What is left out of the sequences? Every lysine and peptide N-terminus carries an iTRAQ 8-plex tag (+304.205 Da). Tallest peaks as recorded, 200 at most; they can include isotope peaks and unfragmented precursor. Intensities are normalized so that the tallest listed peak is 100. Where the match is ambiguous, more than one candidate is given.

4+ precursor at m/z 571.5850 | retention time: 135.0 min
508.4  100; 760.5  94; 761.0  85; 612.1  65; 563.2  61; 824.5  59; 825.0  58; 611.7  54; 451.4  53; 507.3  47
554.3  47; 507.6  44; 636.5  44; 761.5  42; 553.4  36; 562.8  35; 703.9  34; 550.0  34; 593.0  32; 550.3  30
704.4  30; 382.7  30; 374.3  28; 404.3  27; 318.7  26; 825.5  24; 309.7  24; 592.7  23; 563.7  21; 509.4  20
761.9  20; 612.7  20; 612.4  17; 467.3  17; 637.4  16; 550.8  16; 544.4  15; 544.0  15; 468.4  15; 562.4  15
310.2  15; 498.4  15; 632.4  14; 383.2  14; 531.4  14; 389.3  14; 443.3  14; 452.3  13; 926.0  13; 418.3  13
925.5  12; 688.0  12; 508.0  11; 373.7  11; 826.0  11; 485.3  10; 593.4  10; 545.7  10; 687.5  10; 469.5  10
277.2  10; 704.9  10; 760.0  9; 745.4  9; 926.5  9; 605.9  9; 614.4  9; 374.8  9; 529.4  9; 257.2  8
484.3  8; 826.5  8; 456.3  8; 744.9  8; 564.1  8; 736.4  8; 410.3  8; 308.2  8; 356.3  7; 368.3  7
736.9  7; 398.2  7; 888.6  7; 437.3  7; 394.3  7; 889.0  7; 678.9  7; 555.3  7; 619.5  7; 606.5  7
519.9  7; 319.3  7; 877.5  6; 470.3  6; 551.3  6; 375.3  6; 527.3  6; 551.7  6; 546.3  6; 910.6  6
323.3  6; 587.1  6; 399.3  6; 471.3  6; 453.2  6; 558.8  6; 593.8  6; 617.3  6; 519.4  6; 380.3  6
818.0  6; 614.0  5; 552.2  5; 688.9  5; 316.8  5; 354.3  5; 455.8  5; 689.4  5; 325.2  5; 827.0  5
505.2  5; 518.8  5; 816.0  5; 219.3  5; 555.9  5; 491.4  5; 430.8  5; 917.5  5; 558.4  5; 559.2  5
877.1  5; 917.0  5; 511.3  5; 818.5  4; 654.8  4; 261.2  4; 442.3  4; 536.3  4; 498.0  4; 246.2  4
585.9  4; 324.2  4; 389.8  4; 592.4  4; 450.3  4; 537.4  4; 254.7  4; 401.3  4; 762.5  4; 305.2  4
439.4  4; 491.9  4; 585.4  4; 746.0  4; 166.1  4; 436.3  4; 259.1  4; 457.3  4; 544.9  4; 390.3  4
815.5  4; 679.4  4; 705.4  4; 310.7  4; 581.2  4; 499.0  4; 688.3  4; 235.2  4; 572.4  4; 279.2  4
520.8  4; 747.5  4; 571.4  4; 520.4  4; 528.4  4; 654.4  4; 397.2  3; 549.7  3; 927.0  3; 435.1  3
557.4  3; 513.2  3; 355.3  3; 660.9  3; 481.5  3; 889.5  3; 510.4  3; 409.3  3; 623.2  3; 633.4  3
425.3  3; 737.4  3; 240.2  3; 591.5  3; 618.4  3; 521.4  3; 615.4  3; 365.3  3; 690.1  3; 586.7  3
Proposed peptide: ILTYDFIHVIQQGK (confidence 0.99)
PTMs: only the fixed ones
Share of listed intensity explained: 21%
Bonds covered: 10 of 13
From protein: Phosphatidylinositol 4,5-bisphosphate 3-kinase catalytic subunit beta isoform (Pik3cb, Q8BTI9)
Position in protein: 953-966
Neutral mass: 2282.311 Da
Termini: one end was not made by the enzyme
Peak assignments: b1 = 418.3, y1 = 451.4, y1 isotope = 452.3, y2 = 508.4, y2 isotope = 509.4, b2 = 531.4, b3 = 632.4, b3 isotope = 633.4, y3 = 636.5, y3 isotope = 637.4, y9++ = 687.5, b9++ = 703.9, y10++ = 744.9, b10++ = 760.5, b11++ = 824.5, b5 = 910.6

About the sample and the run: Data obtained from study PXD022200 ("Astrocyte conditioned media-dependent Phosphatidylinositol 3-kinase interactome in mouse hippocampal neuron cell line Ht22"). The sample was prepared from Mus musculus. Recorded for this sample: strain: Ht22; material: cells; extract: PI3K p85 immunoprecipitate; mixed channels: astrocyte conditioned media x3, cell-free media x3, blocking-peptide negative control. The peptides result from digestion with trypsin. Spectra were recorded on Orbitrap Fusion using CID fragmentation. Expect fragment mass errors of up to 0.5 m/z.